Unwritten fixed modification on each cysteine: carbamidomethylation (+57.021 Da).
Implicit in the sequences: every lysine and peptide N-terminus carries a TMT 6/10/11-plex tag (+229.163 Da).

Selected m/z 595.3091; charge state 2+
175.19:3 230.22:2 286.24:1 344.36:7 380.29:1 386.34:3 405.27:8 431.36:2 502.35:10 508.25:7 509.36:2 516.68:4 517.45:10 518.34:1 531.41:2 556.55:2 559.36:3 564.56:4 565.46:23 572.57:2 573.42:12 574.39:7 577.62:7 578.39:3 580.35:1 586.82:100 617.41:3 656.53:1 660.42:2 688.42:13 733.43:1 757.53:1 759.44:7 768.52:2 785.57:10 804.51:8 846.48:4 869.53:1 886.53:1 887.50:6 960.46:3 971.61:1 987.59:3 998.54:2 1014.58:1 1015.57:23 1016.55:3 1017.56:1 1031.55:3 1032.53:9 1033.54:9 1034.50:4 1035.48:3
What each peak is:
mz,ion
175.19,y1 +R
502.35,y4 +AQQ
846.48,y7 +SQE
344.36,b1 +N
559.36,b3 +SQ
688.42,b4 +E
887.50,b6 +AQ
1015.57,b7 +Q
869.53,b6-H2O
998.54,b7-NH3
531.41,a3
987.59,a7
1016.55,b7 M+1
Ranked matches:
#1 NSQEAQQR	99%
Modifications: only the fixed ones | Molecular formula: C44[13C]4H81N16[15N]O18 | Calculated monoisotopic mass: 1188.6050 Da | Mass error: -1.1 ppm | Intensity explained: 23% | Cleavages seen: 5 of 7 | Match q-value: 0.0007 | Order not fixed by the main ion series: S2-Q3, A5-Q6

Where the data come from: The material is from Homo sapiens. The peptides result from digestion with trypsin. Recorded with CID fragmentation (instrument: Orbitrap Fusion Lumos). Fragment masses are of low resolution, good to about 0.5 m/z.